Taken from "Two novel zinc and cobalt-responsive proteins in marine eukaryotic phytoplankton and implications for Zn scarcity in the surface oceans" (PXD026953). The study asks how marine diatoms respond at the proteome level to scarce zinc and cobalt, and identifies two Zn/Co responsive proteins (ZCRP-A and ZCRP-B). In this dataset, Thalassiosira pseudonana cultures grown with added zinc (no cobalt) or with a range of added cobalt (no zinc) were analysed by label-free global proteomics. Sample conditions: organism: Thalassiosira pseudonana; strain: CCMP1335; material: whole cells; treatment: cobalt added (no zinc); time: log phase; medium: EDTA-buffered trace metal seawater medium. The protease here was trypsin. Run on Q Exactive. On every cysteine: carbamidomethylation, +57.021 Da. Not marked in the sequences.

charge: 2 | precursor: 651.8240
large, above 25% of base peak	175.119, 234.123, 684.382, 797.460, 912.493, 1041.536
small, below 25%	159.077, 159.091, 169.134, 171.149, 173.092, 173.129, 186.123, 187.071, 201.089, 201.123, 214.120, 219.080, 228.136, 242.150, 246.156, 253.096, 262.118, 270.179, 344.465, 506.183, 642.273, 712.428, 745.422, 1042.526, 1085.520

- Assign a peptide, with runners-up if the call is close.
  NFEDLPVNAQR
Posterior probability: 0.99
Runners-up: n/a

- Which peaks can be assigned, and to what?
  y1 = 175.119 | y6 = 684.382 | y7 = 797.460 | y8 = 912.493 | y9 = 1041.536 | b2 = 262.118 | b4 = 506.183 | a2 = 234.123 | int(VN-CO) = 186.123 | int(VN) = 214.120

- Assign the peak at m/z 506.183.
  m/z 506.183 is identified as b4, representing the first 4 residues (NFED), charge 1+.

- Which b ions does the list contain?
  b2 and b4.